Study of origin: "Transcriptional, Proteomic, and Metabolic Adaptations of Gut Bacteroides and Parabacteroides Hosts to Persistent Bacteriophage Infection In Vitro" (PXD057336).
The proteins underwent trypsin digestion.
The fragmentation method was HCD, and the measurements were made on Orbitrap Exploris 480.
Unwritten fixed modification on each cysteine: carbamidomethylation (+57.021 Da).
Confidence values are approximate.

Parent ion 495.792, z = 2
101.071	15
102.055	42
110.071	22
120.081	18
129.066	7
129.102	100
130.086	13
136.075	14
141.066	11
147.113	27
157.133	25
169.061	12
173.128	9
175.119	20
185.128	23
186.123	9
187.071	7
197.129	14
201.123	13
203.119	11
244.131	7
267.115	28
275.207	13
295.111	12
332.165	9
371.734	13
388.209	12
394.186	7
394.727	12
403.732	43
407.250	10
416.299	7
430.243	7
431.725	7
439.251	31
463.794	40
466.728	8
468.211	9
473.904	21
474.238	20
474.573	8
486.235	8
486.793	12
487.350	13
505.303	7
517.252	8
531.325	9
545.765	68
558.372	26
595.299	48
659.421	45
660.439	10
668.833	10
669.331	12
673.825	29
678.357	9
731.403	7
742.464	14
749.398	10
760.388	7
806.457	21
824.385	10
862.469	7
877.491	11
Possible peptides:
1. LAM(ox)TAAIRK 0.99
Modifications: oxidation on M3; Chemical formula: C42H79N13O12S; Theoretical neutral mass: 989.5692 Da; Matched intensity: 43%; Bonds covered: 6 of 8; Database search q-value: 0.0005; Order not fixed by the main ion series: I7-R8
Labelled peaks: y1 (147.113); y3 (416.299); y5 (558.372); y6 (659.421); y7 (806.457); y7++ (403.732); y8 (877.491); y8++ (439.251); b2 (185.128); b3 (332.165); y1-H2O (129.102); y1-NH3 (130.086); y7-CH4SO++ (371.734); y7-H2O++ (394.727); y8-CH4SO++ (407.250); y8-H2O++ (430.243); b5-H2O (486.235); a2 (157.133); p-CH4SO++ (463.794); p-H2O++ (486.793); internal TAA (244.131)